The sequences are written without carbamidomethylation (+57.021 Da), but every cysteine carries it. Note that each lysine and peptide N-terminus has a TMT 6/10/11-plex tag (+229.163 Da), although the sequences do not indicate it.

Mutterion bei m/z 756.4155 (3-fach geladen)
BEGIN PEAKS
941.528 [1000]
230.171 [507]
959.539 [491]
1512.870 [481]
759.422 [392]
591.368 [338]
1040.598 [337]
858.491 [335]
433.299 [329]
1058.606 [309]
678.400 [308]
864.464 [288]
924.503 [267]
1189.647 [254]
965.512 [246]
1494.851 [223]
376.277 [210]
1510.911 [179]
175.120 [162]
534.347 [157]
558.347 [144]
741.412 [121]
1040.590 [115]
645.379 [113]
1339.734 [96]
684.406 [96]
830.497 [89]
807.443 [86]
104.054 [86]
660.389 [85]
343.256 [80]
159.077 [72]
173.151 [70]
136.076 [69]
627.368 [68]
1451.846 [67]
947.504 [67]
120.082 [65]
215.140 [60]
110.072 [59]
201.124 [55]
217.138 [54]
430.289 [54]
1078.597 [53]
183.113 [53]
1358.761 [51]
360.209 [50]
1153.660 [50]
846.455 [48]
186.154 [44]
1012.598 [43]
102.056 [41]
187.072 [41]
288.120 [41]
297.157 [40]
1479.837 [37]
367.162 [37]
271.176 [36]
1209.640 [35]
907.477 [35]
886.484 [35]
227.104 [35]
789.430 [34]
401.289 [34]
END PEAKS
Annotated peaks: Imm-E at 102.056, Imm-M at 104.054, internal-TG at 159.077, internal-VT-18 at 183.113, internal-GE at 187.072, internal-VT at 201.124, internal-IT at 215.140, cleaved tag at 230.171, internal-TGE at 288.120, b_1 at 343.256, y_1 at 376.277, b_2 at 430.289, y_2 at 433.299, y_3 at 534.347, b_3 at 558.347, y_4 at 591.368, b_4-18 at 627.368, b_4 at 645.379, y_5-18 at 660.389, y_5 at 678.400, b_5-18 at 741.412, b_5 at 759.422, y_6-18 at 789.430, y_6 at 807.443, a_6 at 830.497, y_7-18 at 846.455, b_6 at 858.491, y_7 at 864.464, b_7-18 at 941.528, y_8-18 at 947.504, b_7 at 959.539, y_8 at 965.512, b_8-18 at 1040.590, b_8 at 1058.606, y_9 at 1078.597, b_9 at 1189.647, y_10 at 1209.640
Candidate peptides:
  LSQSNVTVMITGESGTGK: very high, 99%
Modified residues: only the fixed ones; Molecular formula: C90[13C]8H169N23[15N]2O33S; Error: +0.1 ppm; Matched intensity: 71%; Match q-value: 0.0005; Organism: Cupriavidus necator; Observed mass: 2266.225 Da; Order not shown by the fragments: none

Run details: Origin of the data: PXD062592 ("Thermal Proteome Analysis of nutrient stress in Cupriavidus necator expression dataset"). Taxon: Cupriavidus necator H16. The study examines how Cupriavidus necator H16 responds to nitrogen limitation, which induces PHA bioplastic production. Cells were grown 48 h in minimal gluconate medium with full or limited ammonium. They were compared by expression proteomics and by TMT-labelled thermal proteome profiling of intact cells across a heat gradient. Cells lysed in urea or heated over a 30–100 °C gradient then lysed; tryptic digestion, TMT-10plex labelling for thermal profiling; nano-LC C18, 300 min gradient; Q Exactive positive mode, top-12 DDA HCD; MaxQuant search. Recorded for this sample: strain: H16; material: cells. Digestion protease: trypsin. Spectra were acquired on Q Exactive. Fragment m/z values are singly charged equivalents where a charge could be assigned, and as recorded otherwise.